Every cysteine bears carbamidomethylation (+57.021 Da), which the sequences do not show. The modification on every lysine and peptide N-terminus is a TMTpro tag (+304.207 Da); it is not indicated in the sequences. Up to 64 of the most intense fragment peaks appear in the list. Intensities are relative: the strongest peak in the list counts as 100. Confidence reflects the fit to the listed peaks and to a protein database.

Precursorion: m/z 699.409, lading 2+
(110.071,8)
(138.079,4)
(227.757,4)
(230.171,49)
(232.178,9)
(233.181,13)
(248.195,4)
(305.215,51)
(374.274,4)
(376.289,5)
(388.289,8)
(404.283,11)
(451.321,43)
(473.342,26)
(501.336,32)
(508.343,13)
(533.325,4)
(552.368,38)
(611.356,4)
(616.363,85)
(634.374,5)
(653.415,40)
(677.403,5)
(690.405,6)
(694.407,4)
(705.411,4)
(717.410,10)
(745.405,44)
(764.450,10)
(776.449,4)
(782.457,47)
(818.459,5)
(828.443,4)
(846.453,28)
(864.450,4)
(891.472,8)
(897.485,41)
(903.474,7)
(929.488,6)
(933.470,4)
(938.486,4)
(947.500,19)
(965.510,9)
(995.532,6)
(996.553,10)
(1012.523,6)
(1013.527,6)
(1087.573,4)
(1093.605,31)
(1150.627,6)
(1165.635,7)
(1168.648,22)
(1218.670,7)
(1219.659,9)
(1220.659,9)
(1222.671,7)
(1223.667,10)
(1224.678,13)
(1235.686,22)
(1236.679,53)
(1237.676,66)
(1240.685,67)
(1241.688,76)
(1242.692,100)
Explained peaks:
305.215: tag ion
374.274: a(1)+
451.321: y(1)+
473.342: a(2)+
501.336: b(2)+
552.368: y(2)+
616.363: b(3)+
653.415: y(3)+
690.405: parent-H2O++
717.410: a(4)+
745.405: b(4)+
764.450: y(4)-H2O+
782.457: y(4)+
818.459: a(5)+
828.443: b(5)-H2O+
846.453: b(5)+
897.485: y(5)+
929.488: b(6)-H2O+
947.500: b(6)+
996.553: y(6)+
Hits:
1. PVDETTK (99%)
Theoretical neutral mass: 1396.8059 Da
Bond coverage: 6 of 6
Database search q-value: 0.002
From protein: WD repeat-containing protein 44 (WDR44, Q5JSH3)
Location: 150-156
Organism: Homo sapiens
Neutral mass: 1396.803 Da
Stretches of unproven order: none

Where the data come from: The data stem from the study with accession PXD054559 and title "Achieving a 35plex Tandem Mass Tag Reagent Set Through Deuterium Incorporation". Source organism: Homo sapiens. The protein sample was treated with trypsin for digestion. The experiment used HCD for fragmentation.